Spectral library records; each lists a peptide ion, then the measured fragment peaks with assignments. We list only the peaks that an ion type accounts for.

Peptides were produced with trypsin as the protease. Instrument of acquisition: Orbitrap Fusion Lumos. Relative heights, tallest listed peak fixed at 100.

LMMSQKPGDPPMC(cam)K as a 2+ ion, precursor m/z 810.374
147.113, 6 "y1"; 217.137, 12 "a2"; 245.131, 12 "b2"; 270.109, 5 "int. PGD"; 307.143, 13 "y2"; 326.153, 3 "int. PPM"
376.172, 3 "b3"; 398.204, 6 "int. KPGD"; 438.188, 5 "y3"; 463.198, 3 "b4"; 535.237, 13 "y4"; 591.265, 4 "b5"
632.287, 100 "y5"; 901.385, 15 "y8"; 988.451, 7 "b9"
Estimated confidence: near certain, 99%

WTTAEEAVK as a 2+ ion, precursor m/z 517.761
129.102, 10 "y1-H2O"; 130.086, 11 "y1-NH3"; 147.113, 22 "y1"; 159.092, 93 "imm. W"; 173.093, 4 "int. TA"; 201.087, 8 "int. AE"
246.182, 14 "y2"; 259.093, 6 "int. EE"; 260.140, 13 "a2"; 270.124, 5 "b2-H2O"; 284.125, 3 "int. TAE-H2O"; 288.135, 8 "b2"
302.135, 5 "int. TAE"; 312.120, 4 "int. AEE-H2O"; 317.220, 20 "y3"; 330.130, 19 "int. AEE"; 371.172, 5 "b3-H2O"; 401.168, 9 "int. AEEA"
403.183, 3 "int. TTAE"; 428.251, 4 "y4-H2O"; 429.198, 3 "int. EEAV"; 431.178, 6 "int. TAEE"; 446.262, 20 "y4"; 557.291, 4 "y5-H2O"
575.304, 20 "y5"; 646.342, 40 "y6"; 729.377, 5 "y7-H2O"; 747.389, 100 "y7"; 830.426, 6 "y8-H2O"; 848.436, 71 "y8"
Estimated confidence: near certain, 99%

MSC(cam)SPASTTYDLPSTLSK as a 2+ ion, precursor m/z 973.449
157.097, 3 "int. SP-CO"; 167.081, 2 "int. SP-H2O"; 169.097, 8 "int. PA"; 185.092, 7 "int. SP"; 191.084, 7 "a2"; 201.123, 3 "int. LS"
216.133, 3 "y2-H2O"; 219.079, 15 "b2"; 220.076, 4 "int. SC(cam)-CO"; 229.118, 4 "int. DL"; 234.145, 14 "y2"; 248.070, 8 "int. SC(cam)"
256.129, 10 "int. SPA"; 268.129, 11 "int. PST-H2O"; 279.098, 2 "int. YD"; 286.140, 11 "int. PST"; 335.100, 3 "int. SC(cam)S"; 343.160, 3 "int. SPAS"
347.229, 8 "y3"; 361.100, 23 "b3-H2O"; 379.111, 6 "b3"; 380.145, 7 "int. TYD"; 399.224, 5 "int. LPST"; 430.268, 2 "y4-H2O"
448.132, 2 "b4-H2O"; 448.277, 8 "y4"; 466.139, 3 "b4"; 481.191, 3 "int. TTYD"; 486.254, 5 "int. PSTLS"; 535.310, 6 "y5"
614.347, 7 "y6-H2O"; 632.361, 100 "y6"; 727.439, 4 "y7-H2O"; 745.445, 37 "y7"; 860.473, 17 "y8"; 1023.535, 19 "y9"
1124.577, 16 "y10"; 1225.634, 8 "y11"; 1312.662, 17 "y12"; 1383.701, 8 "y13"; 1462.731, 3 "y14-H2O"; 1480.752, 26 "y14"
Estimated confidence: near certain, 99%

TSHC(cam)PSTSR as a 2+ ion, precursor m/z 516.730
110.071, 17 "imm. H"; 158.092, 1 "y1-NH3"; 161.092, 3 "a2"; 171.076, 1 "b2-H2O"; 175.119, 6 "y1"; 189.086, 2 "b2"
207.087, 1 "int. SH-H2O"; 225.098, 6 "int. SH"; 245.125, 1 "y2-NH3"; 270.102, 4 "int. HC(cam)-CO"; 298.097, 14 "int. HC(cam)"; 308.136, 11 "b3-H2O"
326.145, 13 "b3"; 354.160, 2 "y6++"; 385.131, 3 "int. SHC(cam)"; 450.231, 3 "y4"; 458.181, 6 "a4"; 486.177, 5 "b4"
529.271, 4 "y5-H2O"; 530.261, 3 "y5-NH3"; 547.283, 100 "y5"; 689.308, 4 "y6-H2O"; 690.290, 4 "y6-NH3"; 707.315, 81 "y6"
844.377, 66 "y7"; 931.407, 13 "y8"; 1032.456, 28 "precursor"
Estimated confidence: near certain, 99%